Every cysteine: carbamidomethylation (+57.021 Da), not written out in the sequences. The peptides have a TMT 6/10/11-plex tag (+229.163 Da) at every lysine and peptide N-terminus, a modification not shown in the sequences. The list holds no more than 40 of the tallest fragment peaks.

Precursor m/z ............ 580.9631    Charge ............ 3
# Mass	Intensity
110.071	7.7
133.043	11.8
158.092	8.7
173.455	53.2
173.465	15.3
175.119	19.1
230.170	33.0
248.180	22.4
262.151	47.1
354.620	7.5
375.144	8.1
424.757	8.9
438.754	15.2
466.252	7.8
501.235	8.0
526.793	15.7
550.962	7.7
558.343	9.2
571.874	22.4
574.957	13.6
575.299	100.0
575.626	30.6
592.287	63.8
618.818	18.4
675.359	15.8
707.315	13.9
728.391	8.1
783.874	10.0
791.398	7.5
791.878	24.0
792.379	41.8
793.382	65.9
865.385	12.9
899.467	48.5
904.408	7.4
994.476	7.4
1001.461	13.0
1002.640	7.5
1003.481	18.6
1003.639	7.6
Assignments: 133.043 [imm. C(cam)]; 158.092 [y1-NH3]; 175.119 [y1]; 230.170 [cleaved tag]; 375.144 [y3-NH3]; 438.754 [b3^2]; 574.957 [precursor-H2O^3]; 575.299 [b6^2]; 592.287 [y5]; 618.818 [b7^2]; 675.359 [b8^2]; 707.315 [y6]; 865.385 [y8]
Putative peptide: KCESAN[Deamidated]SICGR (0.99)
Mods: deamidation on N6 | Chemical formula: C64[13C]8H123N19[15N]2O24S2 | Cleavages seen: 6 of 10 | Protein: Disintegrin and metalloproteinase domain-containing protein 30 (ADAM30, Q9UKF2) | Taxon: Homo sapiens | Neutral mass: 1739.867 Da | Order not fixed by the main ion series: K1-E3, S4-A5, C9-G10

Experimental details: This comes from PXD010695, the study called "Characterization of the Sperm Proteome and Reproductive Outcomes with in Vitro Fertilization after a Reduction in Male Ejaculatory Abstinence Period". The sample analysed here came from Homo sapiens. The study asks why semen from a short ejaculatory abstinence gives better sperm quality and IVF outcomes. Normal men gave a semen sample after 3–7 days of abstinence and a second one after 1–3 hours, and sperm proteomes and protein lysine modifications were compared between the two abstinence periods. Sample details: material: sperm from semen; clinical group: normal. enzyme=trypsin. Mass spectrometer: Orbitrap Fusion. Fragmentation method: HCD.